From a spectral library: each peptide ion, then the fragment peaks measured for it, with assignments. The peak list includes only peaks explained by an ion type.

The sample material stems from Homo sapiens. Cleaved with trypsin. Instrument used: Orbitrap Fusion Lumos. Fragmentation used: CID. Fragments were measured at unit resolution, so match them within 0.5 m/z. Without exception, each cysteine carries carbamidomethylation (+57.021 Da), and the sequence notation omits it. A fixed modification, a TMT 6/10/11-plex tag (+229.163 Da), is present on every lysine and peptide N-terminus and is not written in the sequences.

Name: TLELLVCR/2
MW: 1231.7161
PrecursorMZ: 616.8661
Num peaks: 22
303.29 7 a1
317.23 6 y2-H2O
318.18 34 y2-NH3
331.29 25 b1
335.20 8 y2
417.29 19 y3-NH3
434.32 13 y3
444.37 16 b2
545.40 8 a3
547.42 18 y4
573.40 85 b3
607.94 55 prec-H2O 2+
660.45 81 y5
686.51 65 b4
771.55 10 a5 or y6-H2O
789.55 29 y6
799.63 95 b5
898.66 100 b6
902.65 55 y7
1030.66 9 a7
1040.65 6 b7-H2O
1058.68 33 b7
Est. probability: 0.99

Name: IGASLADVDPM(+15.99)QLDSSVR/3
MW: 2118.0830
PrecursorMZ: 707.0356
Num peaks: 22
372.01 6 b6 2+
429.55 9 b7 2+
448.28 7 y4
479.04 22 b8 2+
525.11 100 y9 2+
558.42 6 b4
563.36 10 y5
564.30 5 y5 isotope
582.62 37 y10 2+
643.42 5 a5
671.50 12 b5
672.47 7 b5 isotope
676.46 8 y6
689.64 14 y12 2+
742.57 12 b6
743.55 7 b6 isotope
779.34 23 b13 2+
857.63 24 b7
956.64 16 b8
1048.63 21 y9
1071.67 29 b9
1163.64 15 y10
Est. probability: 0.99

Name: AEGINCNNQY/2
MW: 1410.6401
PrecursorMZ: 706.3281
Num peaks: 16
301.24 9 b1
310.16 9 y2
424.20 7 y3
430.30 19 b2
538.30 6 y4
600.51 100 b4
680.28 14 y5-H2O
697.25 24 prec-H2O 2+
714.47 30 b5
795.33 18 y6-NH3
812.39 45 y6
874.53 22 b6
982.47 11 y8
988.56 25 b7
1102.65 28 b8
1111.49 7 y9
Est. probability: 0.99

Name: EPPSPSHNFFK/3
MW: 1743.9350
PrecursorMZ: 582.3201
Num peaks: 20
359.23 26 b1
376.30 36 y1
461.37 37 y5 2+
472.32 40 b7-H2O 2+
481.33 33 b7 2+
523.42 80 y2
524.35 16 y2 isotope
529.31 14 b8-H2O 2+
538.37 100 b8 2+
553.42 23 b3
576.61 91 prec-H2O 3+
611.92 61 b9 2+
640.42 35 b4
670.53 62 y3
671.50 17 y3 isotope
685.53 24 b10 2+
693.96 45 y10 2+
784.53 63 y4
806.51 11 b6-H2O
824.49 36 b6
Est. probability: 0.99